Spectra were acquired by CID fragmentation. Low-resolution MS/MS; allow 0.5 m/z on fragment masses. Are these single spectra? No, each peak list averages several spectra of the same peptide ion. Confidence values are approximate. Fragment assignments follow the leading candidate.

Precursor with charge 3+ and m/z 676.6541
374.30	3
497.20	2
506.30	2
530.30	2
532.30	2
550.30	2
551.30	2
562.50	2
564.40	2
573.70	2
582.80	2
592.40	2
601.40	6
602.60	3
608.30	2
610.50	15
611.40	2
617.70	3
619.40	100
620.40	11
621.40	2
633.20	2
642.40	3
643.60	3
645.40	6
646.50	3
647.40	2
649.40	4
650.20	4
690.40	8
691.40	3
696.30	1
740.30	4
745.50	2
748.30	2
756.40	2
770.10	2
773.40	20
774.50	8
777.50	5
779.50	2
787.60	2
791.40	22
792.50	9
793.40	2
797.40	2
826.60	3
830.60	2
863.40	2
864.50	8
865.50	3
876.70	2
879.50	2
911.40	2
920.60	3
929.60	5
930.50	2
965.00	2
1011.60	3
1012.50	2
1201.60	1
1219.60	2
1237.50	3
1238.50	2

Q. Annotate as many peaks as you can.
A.
619.40,y5
791.40,b7
773.40,b7-H2O
610.50,y11-H2O 2+
620.40,y5 M+1
792.50,b7 M+1
690.40,y6
864.50,y8
601.40,y5-H2O
645.40,b6-H2O
929.60,y16 2+
777.50,y7
1011.60,y9
646.50,b6-H2O M+1
1237.50,y11
865.50,y8 M+1
691.40,y6 M+1
826.60,b15 2+
602.60,y5-H2O M+1
550.30,b5
582.80,b10 2+
797.40,y14 2+
1012.50,y9 M+1
1238.50,y11 M+1

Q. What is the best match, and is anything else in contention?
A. VATYDLQPEM[+15.9949]SSAELTEK (prob. 0.99)

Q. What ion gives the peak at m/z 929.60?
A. m/z 929.60 is assigned as y16 2+, that is, the last 16 residues (TYDLQPEMSSAELTEK), charge 2+.

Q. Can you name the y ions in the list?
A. y5, y6, y7, y8, y9, y11, y14 and y16.